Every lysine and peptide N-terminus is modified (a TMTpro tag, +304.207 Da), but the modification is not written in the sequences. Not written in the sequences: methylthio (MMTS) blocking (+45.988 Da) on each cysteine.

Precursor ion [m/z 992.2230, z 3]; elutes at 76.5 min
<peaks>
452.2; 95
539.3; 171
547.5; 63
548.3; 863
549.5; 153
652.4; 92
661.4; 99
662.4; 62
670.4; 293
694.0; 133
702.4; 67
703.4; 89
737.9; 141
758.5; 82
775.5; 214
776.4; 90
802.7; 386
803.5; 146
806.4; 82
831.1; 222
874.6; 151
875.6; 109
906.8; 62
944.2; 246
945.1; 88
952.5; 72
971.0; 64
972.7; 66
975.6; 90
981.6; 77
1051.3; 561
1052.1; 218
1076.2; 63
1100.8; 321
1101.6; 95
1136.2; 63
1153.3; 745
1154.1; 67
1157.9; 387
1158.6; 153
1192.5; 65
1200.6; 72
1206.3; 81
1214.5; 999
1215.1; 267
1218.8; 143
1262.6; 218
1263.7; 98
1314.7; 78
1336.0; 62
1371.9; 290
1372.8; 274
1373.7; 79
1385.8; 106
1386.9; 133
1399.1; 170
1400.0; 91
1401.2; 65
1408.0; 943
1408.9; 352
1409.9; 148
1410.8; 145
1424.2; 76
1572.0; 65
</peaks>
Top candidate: FSMPGFKAEGPEVDVNLPK [secure]
Matched intensity: 65%; Bonds covered: 13 of 18; Residues whose order the peaks leave open: P4-G5, F6-K7, P11-E12, V13-D14, P18-K19
Fragment ions:
<peaks>
452.2; 95 b1+
539.3; 171 b2+
547.5; 63 n/a
548.3; 863 y2+
549.5; 153 y2+ iso1
652.4; 92 b3-H2O+
661.4; 99 y3+
662.4; 62 n/a
670.4; 293 b3+
694.0; 133 n/a
702.4; 67 b7++
703.4; 89 n/a
737.9; 141 b8++
758.5; 82 y4-NH3+
775.5; 214 y4+
776.4; 90 y4+ iso1
802.7; 386 b9++
803.5; 146 n/a
806.4; 82 b5-H2O+
831.1; 222 b10++
874.6; 151 y5+
875.6; 109 y5+ iso1
906.8; 62 n/a
944.2; 246 b12++
945.1; 88 n/a
952.5; 72 n/a
971.0; 64 n/a
972.7; 66 y6-NH3+
975.6; 90 n/a
981.6; 77 n/a
1051.3; 561 b14++
1052.1; 218 n/a
1076.2; 63 y14++
1100.8; 321 b15++
1101.6; 95 n/a
1136.2; 63 n/a
1153.3; 745 y16++
1154.1; 67 n/a
1157.9; 387 b16++
1158.6; 153 n/a
1192.5; 65 n/a
1200.6; 72 y8-NH3+
1206.3; 81 n/a
1214.5; 999 b17++
1215.1; 267 n/a
1218.8; 143 y17++
1262.6; 218 b18++ or y18++
1263.7; 98 n/a
1314.7; 78 y9+
1336.0; 62 n/a
1371.9; 290 y10+
1372.8; 274 y10+ iso1
1373.7; 79 n/a
1385.8; 106 b7-H2O+
1386.9; 133 n/a
1399.1; 170 n/a
1400.0; 91 n/a
1401.2; 65 n/a
1408.0; 943 n/a
1408.9; 352 n/a
1409.9; 148 n/a
1410.8; 145 n/a
1424.2; 76 n/a
1572.0; 65 y12+
</peaks>

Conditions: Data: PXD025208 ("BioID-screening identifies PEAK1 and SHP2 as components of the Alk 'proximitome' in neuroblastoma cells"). The sample comes from Homo sapiens. Sample details: strain: neuroblastoma cell line expressing inducible ALK-BirA*; material: cells; extract: streptavidin pull-down of biotinylated proteins. The proteins were cleaved with trypsin. Data were collected with CID fragmentation on Orbitrap Fusion Lumos. Fragments were measured at unit resolution, so match them within 0.5 m/z.